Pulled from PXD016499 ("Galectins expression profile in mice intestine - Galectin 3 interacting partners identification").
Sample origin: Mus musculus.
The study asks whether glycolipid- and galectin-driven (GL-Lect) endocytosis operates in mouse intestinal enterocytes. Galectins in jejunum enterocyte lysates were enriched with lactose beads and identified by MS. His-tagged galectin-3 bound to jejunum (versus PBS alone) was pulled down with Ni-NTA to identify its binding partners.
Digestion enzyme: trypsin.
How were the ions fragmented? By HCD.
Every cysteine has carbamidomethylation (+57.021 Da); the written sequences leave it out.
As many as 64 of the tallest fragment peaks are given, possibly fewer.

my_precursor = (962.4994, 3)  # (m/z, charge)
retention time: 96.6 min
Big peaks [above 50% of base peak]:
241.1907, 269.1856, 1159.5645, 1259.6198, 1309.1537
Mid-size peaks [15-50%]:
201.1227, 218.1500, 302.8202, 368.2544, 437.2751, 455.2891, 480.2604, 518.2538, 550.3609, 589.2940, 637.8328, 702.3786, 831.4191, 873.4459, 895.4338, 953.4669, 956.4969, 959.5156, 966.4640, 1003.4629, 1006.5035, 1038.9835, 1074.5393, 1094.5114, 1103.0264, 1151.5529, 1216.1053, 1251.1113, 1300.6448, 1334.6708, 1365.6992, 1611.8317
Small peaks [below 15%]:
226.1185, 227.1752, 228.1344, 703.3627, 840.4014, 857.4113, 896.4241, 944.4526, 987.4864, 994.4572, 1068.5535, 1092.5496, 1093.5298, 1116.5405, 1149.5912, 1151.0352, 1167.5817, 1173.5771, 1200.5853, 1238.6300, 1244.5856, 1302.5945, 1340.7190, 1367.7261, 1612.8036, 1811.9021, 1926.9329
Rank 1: (+42.01)-ILVSLLQASRDEEDTVDKELAGQDAK
Posterior probability: 80%
Runners-up: another sequence or form (confidence 20%)
Labelled peaks: 201.1227: y2-NH3+, 218.1500: y2+, 227.1752: int. LL, 241.1907: a2+, 269.1856: b2+, 368.2544: b3+, 437.2751: b4-H2O+, 455.2891: b4+, 480.2604: y9++, 518.2538: y5+, 550.3609: b5-H2O+, 589.2940: y6+, 637.8328: y12++, 702.3786: y7+, 831.4191: y8+, 956.4969: precursor-H2O+++, 959.5156: y9+, 994.4572: y18-H2O++, 1003.4629: y18++, 1038.9835: y19++, 1074.5393: y10+, 1092.5496: b19++, 1094.5114: y20-NH3++, 1103.0264: y20++, 1151.0352: y21-NH3++, 1159.5645: y21++, 1216.1053: y22++, 1251.1113: y23-NH3++, 1259.6198: y23++, 1300.6448: y24-NH3++, 1309.1537: y24++, 1334.6708: b24++, 1365.6992: y25++, 1611.8317: b14+, 1926.9329: b17+